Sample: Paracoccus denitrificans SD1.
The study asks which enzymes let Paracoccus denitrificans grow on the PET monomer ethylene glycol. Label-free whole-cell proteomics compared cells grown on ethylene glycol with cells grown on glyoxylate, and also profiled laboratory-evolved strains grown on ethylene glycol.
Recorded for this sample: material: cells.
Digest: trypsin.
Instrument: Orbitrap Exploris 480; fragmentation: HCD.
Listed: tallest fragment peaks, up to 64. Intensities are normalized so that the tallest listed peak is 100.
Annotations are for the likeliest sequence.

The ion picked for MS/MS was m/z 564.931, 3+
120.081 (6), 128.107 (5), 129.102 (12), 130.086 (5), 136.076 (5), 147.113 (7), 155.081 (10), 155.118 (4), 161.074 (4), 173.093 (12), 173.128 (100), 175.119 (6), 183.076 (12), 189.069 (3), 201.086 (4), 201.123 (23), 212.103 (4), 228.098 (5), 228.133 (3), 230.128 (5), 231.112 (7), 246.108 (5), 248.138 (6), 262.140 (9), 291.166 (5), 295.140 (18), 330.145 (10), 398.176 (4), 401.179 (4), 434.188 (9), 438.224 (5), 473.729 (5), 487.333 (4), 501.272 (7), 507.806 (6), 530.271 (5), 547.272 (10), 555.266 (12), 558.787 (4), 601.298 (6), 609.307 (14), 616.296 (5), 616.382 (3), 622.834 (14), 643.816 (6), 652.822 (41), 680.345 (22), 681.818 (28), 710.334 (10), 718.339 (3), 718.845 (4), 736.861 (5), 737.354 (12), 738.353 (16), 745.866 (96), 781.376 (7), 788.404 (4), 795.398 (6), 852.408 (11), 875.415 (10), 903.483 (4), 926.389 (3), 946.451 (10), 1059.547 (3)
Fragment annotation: {"y1": 147.113, "y3": 291.166, "y5": 601.298, "y6": 738.353, "y7": 875.415, "y8": 946.451, "y8++": 473.729, "y9++": 530.271, "y11++": 609.307, "y12++": 652.822, "y13++": 718.339, "b2": 201.086, "y1-H2O": 129.102, "y1-NH3": 130.086, "y12-H2O++": 643.816, "b2-H2O": 183.076, "a2": 173.093, "int SSA-H2O": 228.098, "int SSA": 246.108, "imm F": 120.081, "imm Y": 136.076, "y13++ iso1": 718.845}
Match: EAGMSSALAHHYFGSK
Probability: 99%
Modified residues: none | Calculated mass: 1691.7726 Da | Intensity explained: 28% | Bonds covered: 11 of 15 | Residues whose order the peaks leave open: E1-A2, S6-A7, Y12-F13, G14-S15